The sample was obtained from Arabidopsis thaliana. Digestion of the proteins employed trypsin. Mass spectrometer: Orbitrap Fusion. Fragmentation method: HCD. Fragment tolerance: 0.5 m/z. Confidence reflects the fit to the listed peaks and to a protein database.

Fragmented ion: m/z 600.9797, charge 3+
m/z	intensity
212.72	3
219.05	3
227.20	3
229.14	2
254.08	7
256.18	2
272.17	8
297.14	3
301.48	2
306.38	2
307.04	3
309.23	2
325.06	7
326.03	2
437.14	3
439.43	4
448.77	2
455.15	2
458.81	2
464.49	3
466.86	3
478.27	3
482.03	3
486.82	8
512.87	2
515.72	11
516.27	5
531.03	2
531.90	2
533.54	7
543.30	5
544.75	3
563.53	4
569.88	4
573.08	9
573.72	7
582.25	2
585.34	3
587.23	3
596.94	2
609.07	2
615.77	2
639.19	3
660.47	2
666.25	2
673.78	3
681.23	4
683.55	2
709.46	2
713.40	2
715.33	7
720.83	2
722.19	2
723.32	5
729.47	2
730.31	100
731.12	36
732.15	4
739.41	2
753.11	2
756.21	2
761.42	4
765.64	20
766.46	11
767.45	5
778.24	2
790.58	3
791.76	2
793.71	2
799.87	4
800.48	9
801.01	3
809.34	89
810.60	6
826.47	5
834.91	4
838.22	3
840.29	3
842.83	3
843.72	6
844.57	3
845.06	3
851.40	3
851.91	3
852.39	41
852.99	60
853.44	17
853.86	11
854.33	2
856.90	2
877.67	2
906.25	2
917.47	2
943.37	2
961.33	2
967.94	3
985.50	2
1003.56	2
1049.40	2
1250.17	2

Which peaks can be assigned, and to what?
y5+	543.30
y7+ +FA	761.42
y9++ +RI	515.72
y10++ +D	573.08
y13++ +PSE	730.31
y14++ +A	765.64
y15++ +S	809.34
y16++ +S	852.39
b3-H2O+	254.08

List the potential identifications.
PSSAPSEDRIFASPLAR - secure, 99%

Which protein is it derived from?
Dihydrolipoyllysine-residue acetyltransferase component 2 of pyruvate dehydrogenase complex, mitochondrial (At3g13930, Q8RWN9), residues 238 to 254; number of other genes with the same peptide: 4.

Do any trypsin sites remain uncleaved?
The count is 1, after R9.